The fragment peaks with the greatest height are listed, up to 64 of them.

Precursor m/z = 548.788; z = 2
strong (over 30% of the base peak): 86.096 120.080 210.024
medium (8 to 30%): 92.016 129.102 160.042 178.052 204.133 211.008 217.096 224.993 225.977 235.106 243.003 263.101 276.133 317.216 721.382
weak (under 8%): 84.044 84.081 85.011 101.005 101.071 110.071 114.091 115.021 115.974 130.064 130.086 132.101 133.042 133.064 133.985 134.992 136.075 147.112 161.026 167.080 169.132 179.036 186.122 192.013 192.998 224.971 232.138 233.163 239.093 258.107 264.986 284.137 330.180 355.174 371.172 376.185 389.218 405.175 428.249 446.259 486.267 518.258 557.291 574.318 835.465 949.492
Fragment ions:
| m/z | ion |
|---|---|
| 120.08 | imm(F) |
| 86.10 | imm(L/I) |
| 263.10 | b2 |
| 235.11 | a2 |
| 204.13 | y2 |
| 129.10 | y1-H2O |
| 317.22 | y3 |
| 276.13 | FQ internal |
| 721.38 | y6 |
| 147.11 | y1 |
| 557.29 | y5-NH3 |
| 258.11 | QE internal |
| 84.08 | imm(K-NH3) |
| 446.26 | y4 |
| 405.18 | FQE internal |
| 101.07 | imm(Q) |
| 518.26 | LFQE internal |
| 574.32 | y5 |
| 130.09 | y1-NH3 |
| 186.12 | y2-H2O |
| 84.04 | imm(E-H2O) |
| 949.49 | y8 |
| 376.19 | b3 |
| 428.25 | y4-H2O |
| 389.22 | LFQ internal |
Sequences that fit:
1) FDLFQEIGK (confident, 99%)
PTMs: none
Molecular formula: C52H77N11O15
Share of listed intensity explained: 51%
From protein: Serpin B12 (SERPINB12, Q96P63)
Residues: 13-21
Taxon: Homo sapiens
Cleavage: one end was not made by the enzyme
Order not shown by the fragments: none

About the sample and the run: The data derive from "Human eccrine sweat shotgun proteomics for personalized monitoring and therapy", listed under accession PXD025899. Species of origin: Homo sapiens. Enzyme used for proteolysis: trypsin. Note that the instrument was Q Exactive Plus. Charge deconvolution was applied to those fragments whose charge was readable.